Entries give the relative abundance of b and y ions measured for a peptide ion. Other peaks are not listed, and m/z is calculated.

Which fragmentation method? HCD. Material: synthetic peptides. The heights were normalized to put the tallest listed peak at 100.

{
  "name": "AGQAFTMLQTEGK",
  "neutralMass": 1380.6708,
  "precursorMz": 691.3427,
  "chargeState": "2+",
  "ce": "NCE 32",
  "mz_array": [129.066,147.113,204.134,257.124,328.162,333.177,434.225,475.230,562.283,563.284,576.278,675.367,806.408,820.402,907.455,1054.524,1125.561],
  "intensity_array": [25,16,26,100,40,14,45,9,23,4,6,42,44,4,92,82,52],
  "assignment": ["b2","y1","y2","b3","b4","y3","y4","b5","y5","y10 2+","b6","y6","y7","b8","y8","y9","y10"]
}

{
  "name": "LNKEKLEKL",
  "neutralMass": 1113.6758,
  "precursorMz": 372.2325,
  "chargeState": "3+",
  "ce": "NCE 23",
  "mz_array": [132.102,228.134,243.140,251.665,260.197,307.187,363.729,380.234,389.239,428.250,444.282,492.298,501.303,613.367,630.419,759.461],
  "intensity_array": [4,3,2,2,4,2,2,2,4,2,20,9,100,1,2,4],
  "assignment": ["y1","b2","b4 2+","y4 2+","y2","b5 2+","b6 2+","y6 2+","y3","b7 2+","y7 2+","b8 2+","y8 2+","b5","y5","y6"]
}

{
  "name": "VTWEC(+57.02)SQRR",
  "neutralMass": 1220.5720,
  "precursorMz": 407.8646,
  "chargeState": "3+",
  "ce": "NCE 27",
  "mz_array": [175.119,201.123,353.674,418.196,511.235,561.759],
  "intensity_array": [3,7,8,15,100,85],
  "assignment": ["y1","b2","y5 2+","y6 2+","y7 2+","y8 2+"]
}

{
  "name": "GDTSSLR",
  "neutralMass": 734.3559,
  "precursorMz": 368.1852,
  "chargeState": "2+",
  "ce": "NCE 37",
  "mz_array": [173.056,175.119,274.103,288.203,375.235,462.267,563.315],
  "intensity_array": [25,97,2,32,96,100,39],
  "assignment": ["b2","y1","b3","y2","y3","y4","y5"]
}

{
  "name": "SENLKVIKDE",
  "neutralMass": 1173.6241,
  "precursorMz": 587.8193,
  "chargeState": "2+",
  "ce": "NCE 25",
  "mz_array": [217.082,263.087,331.125,391.182,444.209,456.779,479.782,504.266,514.293,572.304,603.335,671.372,731.430,784.456,844.514,912.551,958.557],
  "intensity_array": [36,49,27,43,27,9,40,22,100,10,24,34,41,56,11,24,33],
  "assignment": ["b2","y2","b3","y3","b4","b8 2+","y8 2+","y4","b9 2+","b5","y5","b6","y6","b7","y7","b8","y8"]
}

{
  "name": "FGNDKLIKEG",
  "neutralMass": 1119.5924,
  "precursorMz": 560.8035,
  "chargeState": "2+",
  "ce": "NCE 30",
  "mz_array": [205.082,205.097,319.140,333.177,434.167,446.261,458.766,487.269,523.287,559.345,562.262,675.346,687.440,788.430,802.467,916.510,973.531],
  "intensity_array": [13,28,9,72,26,17,30,50,100,11,20,46,15,78,11,28,13],
  "assignment": ["y2","b2","b3","y3","b4","y4","b8 2+","y9 2+","b9 2+","y5","b5","b6","y6","b7","y7","y8","y9"]
}

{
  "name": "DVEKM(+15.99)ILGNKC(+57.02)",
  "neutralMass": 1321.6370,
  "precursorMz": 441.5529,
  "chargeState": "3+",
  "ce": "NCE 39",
  "mz_array": [179.048,215.103,307.143,310.141,344.145,352.692,421.186,423.225,472.240,478.208,591.292,619.276,704.376,732.360],
  "intensity_array": [100,51,92,3,27,6,18,4,51,92,27,41,12,10],
  "assignment": ["y1","b2","y2","b5 2+","b3","y6 2+","y3","b7 2+","b4","y4","y5","b5","y6","b6"]
}

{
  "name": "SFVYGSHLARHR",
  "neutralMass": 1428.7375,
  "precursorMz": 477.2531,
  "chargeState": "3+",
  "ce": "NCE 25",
  "mz_array": [175.119,235.108,334.176,438.749,467.260,548.792,598.326,671.860],
  "intensity_array": [2,22,6,2,23,83,100,2],
  "assignment": ["y1","b2","b3","y7 2+","y8 2+","y9 2+","y10 2+","y11 2+"]
}

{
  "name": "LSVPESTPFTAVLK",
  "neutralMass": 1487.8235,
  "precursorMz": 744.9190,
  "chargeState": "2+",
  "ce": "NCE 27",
  "mz_array": [201.123,260.197,595.327,644.861,775.471,876.519,963.551,1092.594,1189.646],
  "intensity_array": [5,2,100,11,12,3,12,5,34],
  "assignment": ["b2","y2","y11 2+","y12 2+","y7","y8","y9","y10","y11"]
}

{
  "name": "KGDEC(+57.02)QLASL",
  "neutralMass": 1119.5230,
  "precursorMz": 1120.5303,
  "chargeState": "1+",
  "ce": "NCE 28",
  "mz_array": [301.151,430.193,590.224,691.344,718.282,831.367,902.404,989.436],
  "intensity_array": [3,9,12,3,25,77,100,45],
  "assignment": ["b3","b4","b5","y6","b6","b7","b8","b9"]
}

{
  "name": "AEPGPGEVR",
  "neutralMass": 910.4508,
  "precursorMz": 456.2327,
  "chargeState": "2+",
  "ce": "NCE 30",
  "mz_array": [175.119,201.087,274.187,279.156,307.666,356.193,460.251,557.304,614.326,711.378],
  "intensity_array": [3,12,9,28,4,100,4,30,41,48],
  "assignment": ["y1","b2","y2","y5 2+","y6 2+","y7 2+","y4","y5","y6","y7"]
}

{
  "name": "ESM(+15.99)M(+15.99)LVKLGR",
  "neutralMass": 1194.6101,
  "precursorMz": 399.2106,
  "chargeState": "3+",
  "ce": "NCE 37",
  "mz_array": [173.116,175.119,232.140,237.163,286.698,343.240,345.224,364.117,416.757,473.319,572.388,685.472],
  "intensity_array": [4,27,53,10,8,7,100,1,7,63,38,19],
  "assignment": ["y3 2+","y1","y2","y4 2+","y5 2+","y6 2+","y3","b3","y7 2+","y4","y5","y6"]
}

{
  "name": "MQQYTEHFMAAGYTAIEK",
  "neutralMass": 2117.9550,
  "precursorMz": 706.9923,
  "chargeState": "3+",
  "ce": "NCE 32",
  "mz_array": [147.113,260.106,276.155,388.165,389.239,459.692,460.277,533.227,551.228,561.324,634.265,669.829,724.388,734.350,781.409,784.874,852.446,866.406,918.377,922.411,923.483,930.435,994.465,1054.524,1201.592,1338.651],
  "intensity_array": [45,100,42,21,25,21,27,11,3,36,4,27,18,5,60,23,53,44,13,74,68,34,10,58,43,14],
  "assignment": ["y1","b2","y2","b3","y3","b7 2+","y4","b8 2+","b4","y5","b10 2+","y12 2+","y6","y13 2+","y7","y14 2+","y8","y15 2+","b7","b16 2+","y9","y16 2+","y17 2+","y10","y11","y12"]
}